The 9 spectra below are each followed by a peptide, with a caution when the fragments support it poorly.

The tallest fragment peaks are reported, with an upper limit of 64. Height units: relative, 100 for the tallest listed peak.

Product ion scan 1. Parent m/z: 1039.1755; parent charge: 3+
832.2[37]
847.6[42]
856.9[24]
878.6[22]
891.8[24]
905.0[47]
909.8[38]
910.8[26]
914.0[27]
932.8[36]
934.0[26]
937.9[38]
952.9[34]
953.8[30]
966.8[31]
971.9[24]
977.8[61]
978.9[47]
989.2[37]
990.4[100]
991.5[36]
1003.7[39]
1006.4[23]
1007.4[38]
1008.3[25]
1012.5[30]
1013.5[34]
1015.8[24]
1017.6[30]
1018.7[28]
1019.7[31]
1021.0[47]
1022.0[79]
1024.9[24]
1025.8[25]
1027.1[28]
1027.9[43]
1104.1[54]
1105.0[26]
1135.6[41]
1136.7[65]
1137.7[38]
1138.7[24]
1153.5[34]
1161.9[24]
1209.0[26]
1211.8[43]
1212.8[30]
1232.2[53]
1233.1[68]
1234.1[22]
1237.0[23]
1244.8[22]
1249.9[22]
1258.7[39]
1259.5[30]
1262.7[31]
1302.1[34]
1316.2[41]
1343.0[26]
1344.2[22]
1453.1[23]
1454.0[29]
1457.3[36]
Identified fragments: no assignments
Sequence: no confident match
Precursor neutral mass: 3114.505 Da

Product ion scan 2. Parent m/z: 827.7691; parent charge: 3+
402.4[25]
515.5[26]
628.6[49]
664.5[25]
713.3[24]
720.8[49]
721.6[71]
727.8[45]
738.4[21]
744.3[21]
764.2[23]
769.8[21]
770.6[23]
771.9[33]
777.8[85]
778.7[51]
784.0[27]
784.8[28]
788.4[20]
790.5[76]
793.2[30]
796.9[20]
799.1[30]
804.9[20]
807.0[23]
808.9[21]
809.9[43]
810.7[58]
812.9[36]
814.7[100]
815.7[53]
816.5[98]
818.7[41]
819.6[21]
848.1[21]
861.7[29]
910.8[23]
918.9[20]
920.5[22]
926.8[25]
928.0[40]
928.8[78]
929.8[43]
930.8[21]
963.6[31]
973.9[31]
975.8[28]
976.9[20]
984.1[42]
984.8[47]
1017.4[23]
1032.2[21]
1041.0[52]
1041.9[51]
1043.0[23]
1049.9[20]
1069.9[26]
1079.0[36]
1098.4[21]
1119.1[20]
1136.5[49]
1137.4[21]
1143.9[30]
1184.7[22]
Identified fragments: 402.4 [y4] | 515.5 [y5] | 628.6 [y6] | 727.8 [y7] | 814.7 [y8] | 928.8 [y9] | 1041.9 [y10] | 1079.0 [y20 2+] | 1136.5 [y21 2+] | 790.5 [y22 3+] | 720.8 [b13 2+] | 777.8 [b14 2+] | 984.1 [b18 2+] | 1041.0 [b19 2+] | 1119.1 [b21 2+] | 918.9 [b17-H2O 2+] | 1184.7 [b11 or y22 2+] | 815.7 [y8 isotope] | 929.8 [y9 isotope] | 1043.0 [y10 isotope]
Sequence: LPN[Deamidated]GSLMHDFAQQLNSVLLGVAR, weak, 45%; or LPNGSLMHDFAQ[Deamidated]QLNSVLLGVAR, very weak, 20%; or LPNGSLMHDFAQQ[Deamidated]LNSVLLGVAR, very weak, 15%; or something else, very weak, 20%
The doubt is over which residue is modified.
Precursor neutral mass: 2480.285 Da

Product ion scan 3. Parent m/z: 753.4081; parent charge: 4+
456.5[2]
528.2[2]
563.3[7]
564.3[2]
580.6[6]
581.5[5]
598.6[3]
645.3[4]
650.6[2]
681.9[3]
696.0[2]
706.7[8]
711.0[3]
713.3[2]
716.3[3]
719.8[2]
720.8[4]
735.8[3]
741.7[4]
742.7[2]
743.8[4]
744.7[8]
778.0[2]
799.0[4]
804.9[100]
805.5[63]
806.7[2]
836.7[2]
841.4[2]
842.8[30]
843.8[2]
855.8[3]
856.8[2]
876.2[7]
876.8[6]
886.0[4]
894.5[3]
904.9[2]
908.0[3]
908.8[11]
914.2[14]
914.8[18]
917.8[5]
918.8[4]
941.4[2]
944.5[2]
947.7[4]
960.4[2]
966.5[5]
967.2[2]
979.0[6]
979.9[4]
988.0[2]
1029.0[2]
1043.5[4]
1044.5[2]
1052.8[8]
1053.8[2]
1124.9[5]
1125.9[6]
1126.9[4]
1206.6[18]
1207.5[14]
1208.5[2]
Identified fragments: no assignments
Sequence: unassigned
Precursor neutral mass: 3009.603 Da

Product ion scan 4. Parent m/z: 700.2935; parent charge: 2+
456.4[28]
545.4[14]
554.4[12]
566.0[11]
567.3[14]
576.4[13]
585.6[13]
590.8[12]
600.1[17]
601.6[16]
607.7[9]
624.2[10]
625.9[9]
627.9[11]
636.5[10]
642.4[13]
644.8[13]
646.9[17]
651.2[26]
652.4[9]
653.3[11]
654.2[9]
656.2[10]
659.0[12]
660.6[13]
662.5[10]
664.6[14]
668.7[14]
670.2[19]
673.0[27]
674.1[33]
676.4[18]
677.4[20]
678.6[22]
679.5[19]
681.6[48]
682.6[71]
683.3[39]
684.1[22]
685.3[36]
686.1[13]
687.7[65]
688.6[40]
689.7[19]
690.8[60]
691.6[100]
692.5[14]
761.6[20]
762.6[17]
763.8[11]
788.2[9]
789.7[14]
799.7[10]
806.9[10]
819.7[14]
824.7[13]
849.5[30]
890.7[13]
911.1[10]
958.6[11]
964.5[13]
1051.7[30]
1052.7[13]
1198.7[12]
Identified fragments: 576.4 [y5] | 849.5 [y8] | 964.5 [y9] | 1051.7 [y10] | 1198.7 [y11] | 600.1 [y11 2+] | 824.7 [b8] | 1052.7 [y10 isotope]
Sequence: SNFSDSADSNPMK, very strong, 99%
PTMs: none | Error: +0.2 ppm | Precursor neutral mass: 1398.572 Da

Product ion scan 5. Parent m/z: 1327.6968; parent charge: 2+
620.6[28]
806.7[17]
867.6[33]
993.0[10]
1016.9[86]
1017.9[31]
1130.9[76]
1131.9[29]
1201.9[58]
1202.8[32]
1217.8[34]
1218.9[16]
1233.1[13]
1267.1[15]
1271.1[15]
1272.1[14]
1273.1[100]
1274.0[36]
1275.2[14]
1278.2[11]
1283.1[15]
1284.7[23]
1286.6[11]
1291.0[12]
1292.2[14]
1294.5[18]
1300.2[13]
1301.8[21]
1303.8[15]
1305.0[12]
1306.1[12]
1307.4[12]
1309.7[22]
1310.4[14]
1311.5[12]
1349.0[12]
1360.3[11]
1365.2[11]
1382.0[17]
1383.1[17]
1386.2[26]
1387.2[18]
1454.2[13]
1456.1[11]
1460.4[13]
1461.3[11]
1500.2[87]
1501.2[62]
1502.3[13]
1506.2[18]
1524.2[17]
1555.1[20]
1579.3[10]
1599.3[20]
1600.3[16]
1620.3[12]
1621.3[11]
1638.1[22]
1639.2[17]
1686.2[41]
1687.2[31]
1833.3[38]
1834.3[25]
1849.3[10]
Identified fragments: 620.6 [y6] | 806.7 [y8] | 1016.9 [y10] | 1130.9 [y11] | 1201.9 [y12] | 1273.1 [y13] | 1386.2 [y14] | 1500.2 [y15] | 1686.2 [y17] | 1833.3 [y18] | 1382.0 [b13] | 1524.2 [b15] | 1638.1 [b16] | 1017.9 [y10 isotope] | 1131.9 [y11 isotope] | 1202.8 [y12 isotope] | 1274.0 [y13 isotope] | 1383.1 [b13 isotope] | 1387.2 [y14 isotope] | 1501.2 [y15 isotope] | 1639.2 [b16 isotope] | 1687.2 [y17 isotope] | 1834.3 [y18 isotope]
Sequence: FSSAIDSIFSVNLAANPLSVTASSVR with an M+1 precursor, strong, 90%
PTMs: none | Precursor neutral mass: 2653.379 Da (M+1 peak)

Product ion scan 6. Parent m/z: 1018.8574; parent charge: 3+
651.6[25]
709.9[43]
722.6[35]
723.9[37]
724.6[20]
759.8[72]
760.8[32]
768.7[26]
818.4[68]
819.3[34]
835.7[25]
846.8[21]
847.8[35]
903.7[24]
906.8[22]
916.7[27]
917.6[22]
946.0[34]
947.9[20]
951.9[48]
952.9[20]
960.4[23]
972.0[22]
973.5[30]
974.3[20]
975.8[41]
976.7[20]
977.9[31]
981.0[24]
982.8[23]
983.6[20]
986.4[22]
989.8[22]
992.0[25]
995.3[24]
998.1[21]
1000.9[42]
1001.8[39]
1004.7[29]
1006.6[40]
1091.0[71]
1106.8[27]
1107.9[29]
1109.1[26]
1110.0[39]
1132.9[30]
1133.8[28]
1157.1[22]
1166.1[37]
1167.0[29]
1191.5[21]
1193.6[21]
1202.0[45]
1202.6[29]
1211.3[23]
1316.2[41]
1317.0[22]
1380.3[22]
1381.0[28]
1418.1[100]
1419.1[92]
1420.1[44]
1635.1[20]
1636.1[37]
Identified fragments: 651.6 [y5] | 722.6 [y6] | 835.7 [y7] | 906.8 [y8] | 977.9 [y9] | 1106.8 [y10] | 1418.1 [y13] | 709.9 [y13 2+] | 768.7 [b15 2+] | 1635.1 [b16] | 1166.1 [b23 2+] | 1419.1 [y13 isotope]
Sequence: LAVAGAFHTQYM[Oxidation]ASAVPTLEAALADIEFK with an M+3 precursor, moderate, 75%; or LAVAGAFHTQ[Deamidated]YM[Oxidation]ASAVPTLEAALADIEFK with an M+2 precursor, very weak, 10%
Deamidation and a 13C precursor both add about 1 Da.
Precursor neutral mass: 3053.550 Da (M+3 peak)

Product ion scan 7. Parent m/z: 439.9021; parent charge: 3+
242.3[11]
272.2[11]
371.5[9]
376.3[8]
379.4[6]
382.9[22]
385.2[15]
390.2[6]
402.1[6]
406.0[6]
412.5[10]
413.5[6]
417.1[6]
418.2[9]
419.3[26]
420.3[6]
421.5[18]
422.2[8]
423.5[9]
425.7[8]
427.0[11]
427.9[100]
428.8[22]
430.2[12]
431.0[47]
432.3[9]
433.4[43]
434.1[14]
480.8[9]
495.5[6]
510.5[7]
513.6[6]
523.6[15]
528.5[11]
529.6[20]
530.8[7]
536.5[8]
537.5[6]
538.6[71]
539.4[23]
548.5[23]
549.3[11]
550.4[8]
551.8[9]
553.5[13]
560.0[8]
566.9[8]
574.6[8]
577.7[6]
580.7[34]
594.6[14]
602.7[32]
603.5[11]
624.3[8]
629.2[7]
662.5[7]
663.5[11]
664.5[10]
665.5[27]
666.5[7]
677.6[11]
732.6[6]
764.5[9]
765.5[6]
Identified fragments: 272.2 [y2] | 419.3 [y3] | 548.5 [y4] | 764.5 [y6] | 382.9 [y6 2+] | 433.4 [y7 2+] | 538.6 [y9 2+] | 602.7 [y10 2+] | 242.3 [b2] | 553.5 [b5] | 385.2 [b7 2+] | 523.6 [b9 2+] | 420.3 [y3 isotope] | 549.3 [y4 isotope]
Sequence: LKPITSEEM[Oxidation]PR with an M+1 precursor, very strong, 99%
PTMs: oxidation on M9 | Precursor neutral mass: 1316.684 Da (M+1 peak)

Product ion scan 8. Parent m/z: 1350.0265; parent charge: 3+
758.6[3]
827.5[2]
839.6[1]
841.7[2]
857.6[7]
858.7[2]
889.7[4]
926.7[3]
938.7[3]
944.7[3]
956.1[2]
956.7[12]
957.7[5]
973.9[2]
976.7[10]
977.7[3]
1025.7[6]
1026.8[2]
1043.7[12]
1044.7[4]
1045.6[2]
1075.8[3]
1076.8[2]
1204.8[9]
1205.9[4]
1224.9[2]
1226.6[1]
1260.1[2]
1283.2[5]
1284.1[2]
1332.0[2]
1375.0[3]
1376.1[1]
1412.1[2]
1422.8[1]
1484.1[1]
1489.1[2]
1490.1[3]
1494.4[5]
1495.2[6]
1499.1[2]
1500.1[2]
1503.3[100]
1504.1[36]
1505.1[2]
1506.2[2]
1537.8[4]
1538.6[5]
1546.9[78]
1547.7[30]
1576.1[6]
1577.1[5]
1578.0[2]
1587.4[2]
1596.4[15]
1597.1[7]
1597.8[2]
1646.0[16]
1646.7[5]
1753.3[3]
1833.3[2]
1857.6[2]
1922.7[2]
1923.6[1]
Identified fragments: 889.7 [y8] | 976.7 [y9] | 1075.8 [y10] | 1204.8 [y11] | 1375.0 [y13] | 1503.3 [y28 2+] | 1546.9 [y29 2+] | 1596.4 [y30 2+] | 1646.0 [y31 2+] | 1753.3 [y33 2+] | 758.6 [b7] | 857.6 [b8] | 956.7 [b9] | 1043.7 [b10] | 938.7 [b9-H2O] | 1025.7 [b10-H2O] | 858.7 [b8 isotope] | 957.7 [b9 isotope] | 977.7 [y9 isotope] | 1026.8 [b10-H2O isotope] | 1044.7 [b10 isotope] | 1076.8 [y10 isotope] | 1205.9 [y11 isotope] | 1376.1 [y13 isotope]
Sequence: LESDVDVVVSPPFVYLDQVIGSISN[Deamidated]GIEVSGQNSWIGK, moderate, 75%; or LESDVDVVVSPPFVYLDQ[Deamidated]VIGSISNGIEVSGQNSWIGK, very weak, 10%; or something else, very weak, 15%
The doubt is over which residue is modified.
Precursor neutral mass: 4047.058 Da

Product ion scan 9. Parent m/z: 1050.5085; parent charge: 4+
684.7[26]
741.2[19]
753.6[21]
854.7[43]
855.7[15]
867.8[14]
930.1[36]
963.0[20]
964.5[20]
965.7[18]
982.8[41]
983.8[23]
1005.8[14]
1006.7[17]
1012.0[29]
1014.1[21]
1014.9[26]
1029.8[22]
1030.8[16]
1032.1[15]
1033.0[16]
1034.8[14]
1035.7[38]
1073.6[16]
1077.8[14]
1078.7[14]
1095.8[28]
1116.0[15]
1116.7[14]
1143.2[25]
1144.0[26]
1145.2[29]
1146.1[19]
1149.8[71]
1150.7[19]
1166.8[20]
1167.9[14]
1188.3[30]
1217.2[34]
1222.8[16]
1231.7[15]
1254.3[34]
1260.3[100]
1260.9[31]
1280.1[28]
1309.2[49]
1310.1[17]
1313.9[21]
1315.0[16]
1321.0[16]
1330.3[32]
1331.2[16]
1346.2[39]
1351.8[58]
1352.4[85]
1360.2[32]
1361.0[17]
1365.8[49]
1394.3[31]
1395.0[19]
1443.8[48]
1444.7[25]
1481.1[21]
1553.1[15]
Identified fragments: 753.6 [y6] | 854.7 [y7] | 982.8 [y8] | 1095.8 [y9] | 1166.8 [y10] | 1313.9 [y11] | 1360.2 [y25 2+] | 684.7 [b13 2+] | 1481.1 [b14] | 741.2 [b14 2+] | 1280.1 [b24 2+] | 1330.3 [b25 2+] | 1365.8 [b26 2+] | 1394.3 [b27 2+] | 930.1 [b27 3+] | 1443.8 [b28 2+] | 1553.1 [b30 2+] | 1073.6 [b31 3+] | 1188.3 [b34 3+] | 1217.2 [b35 3+] | 1260.3 [b36 3+] | 1309.2 [b37 3+] | 1077.8 [y9-H2O] | 1078.7 [y9-NH3] | 1149.8 [b33 3+ or y10-NH3] | 855.7 [y7 isotope] | 983.8 [y8 isotope] | 1167.9 [y10 isotope] | 1315.0 [y11 isotope]
Sequence: SDIPGHVYDVVNALPSN[Deamidated]AHPMTQLTAGVM[Oxidation]ALQTDSEFQK, weak, 40%; or SDIPGHVYDVVNALPSNAHPMTQ[Deamidated]LTAGVM[Oxidation]ALQTDSEFQK, very weak, 25%; or SDIPGHVYDVVN[Deamidated]ALPSNAHPMTQLTAGVM[Oxidation]ALQTDSEFQK, very weak, 15%; or something else, very weak, 20%
The doubt is over which residue is modified.
Precursor neutral mass: 4198.005 Da

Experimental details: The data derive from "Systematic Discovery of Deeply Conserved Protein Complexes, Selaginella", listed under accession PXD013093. Taxon: Selaginella moellendorffii. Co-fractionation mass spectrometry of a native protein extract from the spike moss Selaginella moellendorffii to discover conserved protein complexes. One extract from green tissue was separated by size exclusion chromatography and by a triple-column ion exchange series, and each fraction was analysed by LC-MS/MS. Proteins were digested with trypsin. Instrument for these spectra: Orbitrap Fusion Lumos. Fragment masses are of low resolution, good to about 0.5 m/z.